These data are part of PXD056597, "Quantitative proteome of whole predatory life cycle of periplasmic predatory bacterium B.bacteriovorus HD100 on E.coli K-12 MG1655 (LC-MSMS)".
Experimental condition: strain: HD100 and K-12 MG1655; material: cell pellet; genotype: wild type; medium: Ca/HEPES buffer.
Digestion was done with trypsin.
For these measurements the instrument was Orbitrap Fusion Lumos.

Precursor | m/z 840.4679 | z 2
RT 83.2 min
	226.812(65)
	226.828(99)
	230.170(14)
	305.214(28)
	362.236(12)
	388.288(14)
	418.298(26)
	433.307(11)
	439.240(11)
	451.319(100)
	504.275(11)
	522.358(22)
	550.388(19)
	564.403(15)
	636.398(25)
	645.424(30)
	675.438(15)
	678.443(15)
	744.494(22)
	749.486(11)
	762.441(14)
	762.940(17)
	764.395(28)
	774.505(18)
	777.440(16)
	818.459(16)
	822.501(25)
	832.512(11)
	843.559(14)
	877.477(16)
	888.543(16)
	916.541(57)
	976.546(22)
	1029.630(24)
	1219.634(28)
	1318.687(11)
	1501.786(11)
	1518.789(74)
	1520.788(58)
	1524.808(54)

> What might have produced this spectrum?
[TMTpro]-GVGMDIVLSTVER (prob. 0.99)

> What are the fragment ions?
  916.541 y8
  1219.634 y11
  305.214 cleaved tag
  764.395 b5
  976.546 b7
  877.477 b6
  362.236 b1
  433.307 a2
  1318.687 y12
  504.275 y4

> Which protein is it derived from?
histidine kinase (B9G79_15510, A0A1Z3NBM1), residues 392 to 404.

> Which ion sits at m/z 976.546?
That peak, m/z 976.546, is b7: the first 7 residues (GVGMDIV), charge 1+.

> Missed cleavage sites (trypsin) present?
None present.

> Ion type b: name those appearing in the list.
b1, b5, b6 and b7.